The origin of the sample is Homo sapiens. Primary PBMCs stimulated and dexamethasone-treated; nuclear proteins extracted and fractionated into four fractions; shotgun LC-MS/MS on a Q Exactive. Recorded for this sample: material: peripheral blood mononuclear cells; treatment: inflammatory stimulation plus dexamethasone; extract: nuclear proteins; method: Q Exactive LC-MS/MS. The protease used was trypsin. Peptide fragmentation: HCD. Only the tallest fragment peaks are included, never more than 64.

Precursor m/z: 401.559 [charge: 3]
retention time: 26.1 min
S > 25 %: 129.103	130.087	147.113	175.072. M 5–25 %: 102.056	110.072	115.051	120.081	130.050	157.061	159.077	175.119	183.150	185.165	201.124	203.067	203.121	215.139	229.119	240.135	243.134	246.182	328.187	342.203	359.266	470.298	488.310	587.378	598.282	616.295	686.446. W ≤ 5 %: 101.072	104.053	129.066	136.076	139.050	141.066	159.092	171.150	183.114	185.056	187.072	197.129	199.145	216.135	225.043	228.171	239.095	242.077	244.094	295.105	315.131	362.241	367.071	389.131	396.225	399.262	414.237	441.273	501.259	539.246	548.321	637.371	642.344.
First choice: DSGEKVVEIVK (prob. 99%)
Chemical formula: C52H91N13O19
Calculated monoisotopic mass: 1201.6554 Da
Protein: U4/U6.U5 tri-snRNP-associated protein 1 (SART1, O43290)
Protein positions: 520-530
Measured neutral mass: 1201.655 Da
Order not shown by the fragments: D1-S2, G3-E4
Peak annotations: imm. E 102.06; y1-H2O+ 129.10; y1-NH3+ 130.09; y1+ 147.11; a2+ 175.07; b2-H2O+ 185.06; b2+ 203.07; y2-H2O+ 228.17; b3-H2O+ 242.08; y2+ 246.18; internal VVE 328.19; internal VEI 342.20; y3+ 359.27; b4+ 389.13; y7-NH3++ 399.26; internal GEKV 414.24; internal VVEI 441.27; y4-H2O+ 470.30; y4+ 488.31; y5+ 587.38; b6-H2O+ 598.28; b6+ 616.30; y6+ 686.45